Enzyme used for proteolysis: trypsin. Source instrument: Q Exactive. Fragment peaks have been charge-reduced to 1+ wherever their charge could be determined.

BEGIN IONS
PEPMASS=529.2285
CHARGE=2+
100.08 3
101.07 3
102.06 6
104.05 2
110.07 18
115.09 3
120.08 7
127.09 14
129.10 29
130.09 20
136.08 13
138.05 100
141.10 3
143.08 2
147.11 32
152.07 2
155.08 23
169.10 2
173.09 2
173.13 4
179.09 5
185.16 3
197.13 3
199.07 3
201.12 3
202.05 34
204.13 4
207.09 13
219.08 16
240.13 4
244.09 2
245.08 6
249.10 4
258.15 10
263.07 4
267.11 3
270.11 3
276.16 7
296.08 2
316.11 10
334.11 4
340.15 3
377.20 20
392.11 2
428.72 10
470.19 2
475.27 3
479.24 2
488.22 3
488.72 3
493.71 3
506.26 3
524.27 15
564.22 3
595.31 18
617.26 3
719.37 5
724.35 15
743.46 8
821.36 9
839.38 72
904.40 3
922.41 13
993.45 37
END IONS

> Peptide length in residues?
9 amino acid residues.

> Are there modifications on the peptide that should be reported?
Reportable modification: yes; oxidation on M2.

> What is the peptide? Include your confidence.
AM[Oxidation]DEAFTEK, confident, 99%

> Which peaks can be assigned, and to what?
mz,ion
102.06,E immonium
104.05,M immonium
120.08,F immonium
129.10,y_1-H2O+
130.09,y_1-NH3+
147.11,y_1+
155.08,b_2-CH4SO+
219.08,b_2+
258.15,y_2-H2O+
270.11,b_3-CH4SO+
276.16,y_2+
316.11,int. DEA
334.11,b_3+
377.20,y_3+
392.11,int. M[Oxidation]DE
470.19,b_5-CH4SO+
493.71,y_8++
506.26,y_4-H2O+
524.27,y_4+
595.31,y_5+
617.26,b_6-CH4SO+
724.35,y_6+
821.36,y_7-H2O+
839.38,y_7+
922.41,y_8-CH4SO+

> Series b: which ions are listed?
b2 and b3.